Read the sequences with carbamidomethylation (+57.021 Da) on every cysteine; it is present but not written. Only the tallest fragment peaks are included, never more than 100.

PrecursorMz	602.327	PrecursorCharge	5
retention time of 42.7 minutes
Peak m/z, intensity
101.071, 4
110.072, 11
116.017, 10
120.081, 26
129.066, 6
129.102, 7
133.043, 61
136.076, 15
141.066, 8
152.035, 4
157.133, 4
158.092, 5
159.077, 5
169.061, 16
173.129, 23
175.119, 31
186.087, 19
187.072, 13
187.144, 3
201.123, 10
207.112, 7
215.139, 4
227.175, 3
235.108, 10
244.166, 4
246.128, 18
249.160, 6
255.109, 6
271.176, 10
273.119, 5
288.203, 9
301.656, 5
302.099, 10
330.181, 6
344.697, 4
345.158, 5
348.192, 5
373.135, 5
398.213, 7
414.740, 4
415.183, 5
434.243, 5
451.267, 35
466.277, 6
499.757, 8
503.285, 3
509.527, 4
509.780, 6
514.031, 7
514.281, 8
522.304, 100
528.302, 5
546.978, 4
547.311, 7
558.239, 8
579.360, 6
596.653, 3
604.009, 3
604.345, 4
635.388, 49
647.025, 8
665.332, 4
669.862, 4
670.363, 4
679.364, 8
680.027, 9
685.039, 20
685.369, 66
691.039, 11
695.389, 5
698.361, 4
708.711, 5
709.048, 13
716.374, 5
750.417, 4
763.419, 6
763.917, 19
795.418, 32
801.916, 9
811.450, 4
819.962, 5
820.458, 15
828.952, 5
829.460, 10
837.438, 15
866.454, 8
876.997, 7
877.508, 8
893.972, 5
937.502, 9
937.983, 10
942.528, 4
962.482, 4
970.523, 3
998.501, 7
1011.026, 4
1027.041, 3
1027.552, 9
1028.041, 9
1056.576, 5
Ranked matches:
1) QGPVHTILLNPHVHLIGEDAACIAYIR: probable
Molecular formula: C135H215N39O37S
Bonds covered: 9 of 26
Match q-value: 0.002
Observed mass: 3006.599 Da
Assignments: 101.071 = a1 | 110.072 = Imm-H | 133.043 = Imm-C(cam) | 136.076 = Imm-Y | 158.092 = a2 | 159.077 = internal-GE-CO | 169.061 = b2-NH3 | 175.119 = y1 | 186.087 = b2 | 187.072 = internal-GE | 187.144 = internal-TI-CO | 207.112 = internal-AY-CO | 215.139 = internal-TI | 227.175 = internal-IL | 235.108 = internal-AY | 271.176 = y2-NH3 | 288.203 = y2 | 301.656 = b6-H2O++ | 302.099 = internal-GED | 345.158 = internal-ACI | 348.192 = internal-IAY | 373.135 = internal-GEDA | 398.213 = y6++ | 414.740 = b8-H2O++ | 415.183 = internal-IGED | 434.243 = y3-NH3 | 451.267 = y3 | 522.304 = y4 | 528.302 = b10-H2O++ | 635.388 = y5 | 691.039 = b19+++ | 695.389 = b13-NH3++ | 716.374 = b7-NH3 | 763.419 = b14-H2O++ | 763.917 = b14-NH3++ | 795.418 = y6 | 819.962 = b15-H2O++ | 820.458 = b15-NH3++ | 829.460 = b8-NH3 | 866.454 = y7 | 876.997 = b16-NH3++ | 937.502 = y8 | 1027.552 = b19-NH3++ | 1056.576 = b10-NH3

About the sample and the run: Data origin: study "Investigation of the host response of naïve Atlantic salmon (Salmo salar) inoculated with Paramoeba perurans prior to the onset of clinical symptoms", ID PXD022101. Organism: Salmo salar. Naive Atlantic salmon were challenged with the amoeba Paramoeba perurans, the cause of amoebic gill disease, and gill and serum were sampled from unchallenged controls and at 2, 3, 4, 7, 9, 11 and 14 days post-inoculation (four fish per timepoint). Label-free proteomics compared each timepoint with naive controls to characterise the early host immune response. This deposit holds serum runs only. Recorded for this sample: material: blood serum. Digest: trypsin. MS2 spectra: HCD, acquired on Q Exactive.